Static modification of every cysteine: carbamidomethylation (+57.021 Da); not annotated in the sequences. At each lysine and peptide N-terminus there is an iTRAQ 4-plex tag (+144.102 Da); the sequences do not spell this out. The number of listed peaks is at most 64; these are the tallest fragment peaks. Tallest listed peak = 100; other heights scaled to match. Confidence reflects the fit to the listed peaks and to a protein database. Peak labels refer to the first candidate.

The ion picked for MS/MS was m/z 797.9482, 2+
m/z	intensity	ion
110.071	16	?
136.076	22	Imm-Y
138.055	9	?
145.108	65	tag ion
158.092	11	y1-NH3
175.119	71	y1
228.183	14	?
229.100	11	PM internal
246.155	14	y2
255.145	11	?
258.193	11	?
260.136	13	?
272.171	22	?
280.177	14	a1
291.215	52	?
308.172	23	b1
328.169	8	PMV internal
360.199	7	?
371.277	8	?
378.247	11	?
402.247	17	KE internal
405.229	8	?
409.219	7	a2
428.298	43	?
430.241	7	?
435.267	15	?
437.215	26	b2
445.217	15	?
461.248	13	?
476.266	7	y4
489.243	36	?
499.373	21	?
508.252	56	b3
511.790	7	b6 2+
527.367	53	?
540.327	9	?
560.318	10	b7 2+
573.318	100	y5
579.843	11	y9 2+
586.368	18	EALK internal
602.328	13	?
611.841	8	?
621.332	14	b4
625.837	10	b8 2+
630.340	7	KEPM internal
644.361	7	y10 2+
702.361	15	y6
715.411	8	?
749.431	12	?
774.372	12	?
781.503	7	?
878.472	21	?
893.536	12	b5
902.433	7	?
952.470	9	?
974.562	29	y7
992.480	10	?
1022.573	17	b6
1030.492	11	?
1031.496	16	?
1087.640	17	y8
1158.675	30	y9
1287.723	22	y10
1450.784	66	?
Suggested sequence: YEALKEPMVAR - 99%
PTMs: only the fixed ones; Elemental formula: C66[13C]6H119N17[15N]2O19S; Mass error: +1.6 ppm; Explained intensity: 53%; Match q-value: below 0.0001; Protein match: Spectrin alpha chain, non-erythrocytic 1 (Sptan1, P16546); Position in protein: 766-776

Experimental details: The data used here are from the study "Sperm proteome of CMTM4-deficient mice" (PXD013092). Derived from Mus musculus. The sample: material: sperm; itraq mix: Cmtm4 knockout and wild type. enzyme=trypsin. The instrument was Q Exactive.